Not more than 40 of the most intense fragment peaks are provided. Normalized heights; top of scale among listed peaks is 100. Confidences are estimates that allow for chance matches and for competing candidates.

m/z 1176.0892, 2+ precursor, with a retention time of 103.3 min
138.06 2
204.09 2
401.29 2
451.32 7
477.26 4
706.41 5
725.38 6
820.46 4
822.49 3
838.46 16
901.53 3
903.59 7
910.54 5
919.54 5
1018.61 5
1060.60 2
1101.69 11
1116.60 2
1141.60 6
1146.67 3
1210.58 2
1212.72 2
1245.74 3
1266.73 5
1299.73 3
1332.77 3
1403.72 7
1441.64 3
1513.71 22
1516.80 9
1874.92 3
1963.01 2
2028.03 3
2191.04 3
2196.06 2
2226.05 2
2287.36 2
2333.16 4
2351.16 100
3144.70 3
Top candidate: [TMTpro]-GDFTIPC[Carbamidomethyl]DC[Carbamidomethyl]APPLSDLLR 0.90
Elemental formula: C96[13C]7H164N24[15N]2O32S2
Mass error: +0.7 ppm
Share of listed intensity explained: 59%
Bonds covered: 6 of 17
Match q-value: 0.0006
From protein: Serine/threonine-protein kinase STK11 (Stk11, D4AE59)
Organism: Rattus norvegicus
Precursor neutral mass: 2350.164 Da
Order not shown by the fragments: G1-D2, F3-T4, P6-D8, C9-A10, P11-D15, L16-R18
Fragment ions:
- 401.29: y3
- 477.26: b2
- 725.38: b4
- 838.46: b5
- 910.54: y8
- 1141.60: y10
- 1210.58: b8
- 1441.64: b10
- 1513.71: y13
- 1874.92: y16
- 2351.16: precursor

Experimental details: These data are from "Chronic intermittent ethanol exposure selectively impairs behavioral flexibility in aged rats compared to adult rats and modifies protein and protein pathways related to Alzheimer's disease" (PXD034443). The sample analysed here came from Rattus norvegicus. Digested with trypsin. The instrument used was Q Exactive HF.